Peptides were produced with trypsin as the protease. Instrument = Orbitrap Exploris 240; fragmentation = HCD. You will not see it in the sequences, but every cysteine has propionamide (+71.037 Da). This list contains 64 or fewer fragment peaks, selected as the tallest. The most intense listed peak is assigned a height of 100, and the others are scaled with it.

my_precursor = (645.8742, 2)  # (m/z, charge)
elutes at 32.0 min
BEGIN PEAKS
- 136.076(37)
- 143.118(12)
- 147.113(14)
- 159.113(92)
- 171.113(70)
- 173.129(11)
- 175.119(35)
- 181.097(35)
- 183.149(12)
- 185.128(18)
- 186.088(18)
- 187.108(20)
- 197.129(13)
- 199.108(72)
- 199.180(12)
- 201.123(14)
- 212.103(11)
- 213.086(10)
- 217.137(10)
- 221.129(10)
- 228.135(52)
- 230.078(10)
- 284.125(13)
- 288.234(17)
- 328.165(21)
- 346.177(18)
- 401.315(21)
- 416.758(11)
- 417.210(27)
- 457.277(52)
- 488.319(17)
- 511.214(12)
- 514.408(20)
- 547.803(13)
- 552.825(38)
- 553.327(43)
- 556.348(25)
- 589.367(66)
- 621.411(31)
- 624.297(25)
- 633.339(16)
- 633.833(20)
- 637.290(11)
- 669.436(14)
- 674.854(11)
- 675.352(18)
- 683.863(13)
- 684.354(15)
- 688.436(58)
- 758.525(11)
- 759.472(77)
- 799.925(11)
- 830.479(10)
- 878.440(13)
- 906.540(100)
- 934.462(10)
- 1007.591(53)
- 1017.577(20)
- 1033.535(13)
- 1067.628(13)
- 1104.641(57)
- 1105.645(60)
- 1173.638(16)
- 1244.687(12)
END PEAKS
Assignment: SVPTFAVTSLLR - secure, 99%
Mods: none
Molecular formula: C59H99N15O17
Matched intensity: 44%
Cleavages seen: 8 of 11
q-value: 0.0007
Cleavage: one end was not made by the enzyme
Order not shown by the fragments: S1-V2, S9-L11
Assigned peaks: a2 at 159.113, y1 at 175.119, b2 at 187.108, int. PTF-H2O at 328.165, int. PTF at 346.177, y4 at 488.319, y10++ at 552.825, y10++ iso1 at 553.327, y5 at 589.367, y6 at 688.436, y7 at 759.472, y8 at 906.540, y9 at 1007.591, y10 at 1104.641, y10 iso1 at 1105.645